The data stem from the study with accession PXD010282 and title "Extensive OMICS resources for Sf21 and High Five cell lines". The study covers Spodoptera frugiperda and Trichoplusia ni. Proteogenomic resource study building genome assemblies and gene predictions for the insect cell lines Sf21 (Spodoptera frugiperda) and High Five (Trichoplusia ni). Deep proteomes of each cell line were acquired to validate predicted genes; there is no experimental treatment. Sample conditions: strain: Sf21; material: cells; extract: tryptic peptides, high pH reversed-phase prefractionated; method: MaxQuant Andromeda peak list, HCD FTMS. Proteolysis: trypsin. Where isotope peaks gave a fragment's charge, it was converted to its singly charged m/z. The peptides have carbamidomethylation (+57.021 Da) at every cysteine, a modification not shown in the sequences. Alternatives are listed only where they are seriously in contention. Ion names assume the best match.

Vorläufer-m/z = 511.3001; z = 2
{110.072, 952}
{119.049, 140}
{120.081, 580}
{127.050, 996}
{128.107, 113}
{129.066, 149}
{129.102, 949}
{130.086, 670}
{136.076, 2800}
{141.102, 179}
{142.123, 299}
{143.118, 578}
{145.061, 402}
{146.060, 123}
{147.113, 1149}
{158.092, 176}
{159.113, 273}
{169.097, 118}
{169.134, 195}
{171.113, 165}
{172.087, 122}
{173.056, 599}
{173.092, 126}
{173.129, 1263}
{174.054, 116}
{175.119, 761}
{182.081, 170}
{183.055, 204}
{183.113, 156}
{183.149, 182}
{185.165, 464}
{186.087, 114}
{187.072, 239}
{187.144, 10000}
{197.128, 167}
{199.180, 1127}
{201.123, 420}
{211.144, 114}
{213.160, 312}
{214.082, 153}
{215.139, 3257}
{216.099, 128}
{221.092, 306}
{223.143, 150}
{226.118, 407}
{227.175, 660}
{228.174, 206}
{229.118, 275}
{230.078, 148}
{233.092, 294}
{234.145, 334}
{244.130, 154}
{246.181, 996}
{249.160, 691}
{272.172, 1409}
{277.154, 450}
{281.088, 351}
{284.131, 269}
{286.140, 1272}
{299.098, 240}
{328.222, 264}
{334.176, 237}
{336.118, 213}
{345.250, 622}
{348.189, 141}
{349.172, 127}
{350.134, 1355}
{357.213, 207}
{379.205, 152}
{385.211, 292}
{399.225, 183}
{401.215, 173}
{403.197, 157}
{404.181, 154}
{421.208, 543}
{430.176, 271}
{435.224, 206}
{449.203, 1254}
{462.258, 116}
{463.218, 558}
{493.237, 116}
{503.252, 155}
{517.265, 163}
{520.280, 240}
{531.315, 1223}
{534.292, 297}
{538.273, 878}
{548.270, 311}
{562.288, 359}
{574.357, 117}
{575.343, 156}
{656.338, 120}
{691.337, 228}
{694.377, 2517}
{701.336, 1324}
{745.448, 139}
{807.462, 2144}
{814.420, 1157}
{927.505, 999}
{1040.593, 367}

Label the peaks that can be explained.
147.113: y1, 246.181: y2, 345.250: y3, 531.315: y5, 694.377: y6, 807.462: y7, 215.139: b2, 328.222: b3, 129.102: y1-H2O, 130.086: y1-NH3, 197.128: b2-H2O, 187.144: a2, 187.072: internal GE, 199.180: internal LI-CO, 201.123: internal EV-CO, 221.092: internal YG, 227.175: internal LI, 229.118: internal EV, 249.160: internal IY-CO, 277.154: internal IY, 286.140: internal GEV, 334.176: internal IYG, 350.134: internal YGE, 385.211: internal GEVV, 449.203: internal YGEV, 463.218: internal IYGE, 136.076: imm. Y

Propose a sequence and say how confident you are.
TLIYGEVVK (confidence 0.99)

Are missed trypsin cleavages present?
Count: 0.

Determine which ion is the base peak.
m/z 187.144 is assigned as a2, that is, the first 2 residues (TL), charge 1+, minus CO.

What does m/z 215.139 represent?
Ion: b2. m/z: 215.139. Corresponds to the first 2 residues (TL), charge 1+.

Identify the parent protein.
Cap-specific mRNA (nucleoside-2'-O-)-methyltransferase 1 (SFRICE_006171, A0A2H1V3E2, Spodoptera frugiperda), residues 709 to 717; number of other genes with the same peptide: 2.